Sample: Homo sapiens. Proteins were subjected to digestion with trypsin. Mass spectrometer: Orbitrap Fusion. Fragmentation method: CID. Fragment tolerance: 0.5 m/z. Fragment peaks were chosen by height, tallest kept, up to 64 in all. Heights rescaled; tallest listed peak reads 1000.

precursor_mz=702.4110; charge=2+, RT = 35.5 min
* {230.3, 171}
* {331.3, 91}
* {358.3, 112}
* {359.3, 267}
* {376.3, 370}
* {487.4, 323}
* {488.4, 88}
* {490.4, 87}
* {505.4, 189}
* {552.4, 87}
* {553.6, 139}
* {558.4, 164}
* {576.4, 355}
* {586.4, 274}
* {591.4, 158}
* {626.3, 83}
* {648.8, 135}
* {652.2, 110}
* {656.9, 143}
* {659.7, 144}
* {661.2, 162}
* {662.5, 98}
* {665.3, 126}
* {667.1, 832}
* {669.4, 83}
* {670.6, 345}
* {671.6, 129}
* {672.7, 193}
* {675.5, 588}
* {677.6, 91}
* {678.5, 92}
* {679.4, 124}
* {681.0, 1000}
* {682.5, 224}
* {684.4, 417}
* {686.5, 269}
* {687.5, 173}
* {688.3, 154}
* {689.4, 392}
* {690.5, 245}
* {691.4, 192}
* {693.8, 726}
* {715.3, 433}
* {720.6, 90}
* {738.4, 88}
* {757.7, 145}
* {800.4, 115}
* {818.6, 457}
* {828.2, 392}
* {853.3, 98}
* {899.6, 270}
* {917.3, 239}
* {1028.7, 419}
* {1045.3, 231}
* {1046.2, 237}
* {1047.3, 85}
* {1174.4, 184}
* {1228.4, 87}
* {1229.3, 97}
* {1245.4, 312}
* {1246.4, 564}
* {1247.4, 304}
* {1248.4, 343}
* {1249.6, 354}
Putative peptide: [+229.1629]-EQVEIAEK[+229.1629] (0.99)
Elemental formula: C56[13C]8H108N12[15N]2O20
Monoisotopic mass: 1402.8073 Da
Share of listed intensity explained: 32%
Cleavages seen: 7 of 7
Protein's organism: Homo sapiens
Order not shown by the fragments: none
Fragment ions:
  376.3 y(1)
  505.4 y(2)
  576.4 y(3)
  689.4 y(4)
  818.6 y(5)
  359.3 b(1)
  487.4 b(2)
  586.4 b(3)
  715.3 b(4)
  899.6 b(6)
  1028.7 b(7)
  358.3 y(1)-H2O
  331.3 a(1)
  558.4 a(3) or y(3)-H2O
  800.4 y(5)-H2O or a(5)
  693.8 prec-H2O²⁺
  488.4 b(2) 13C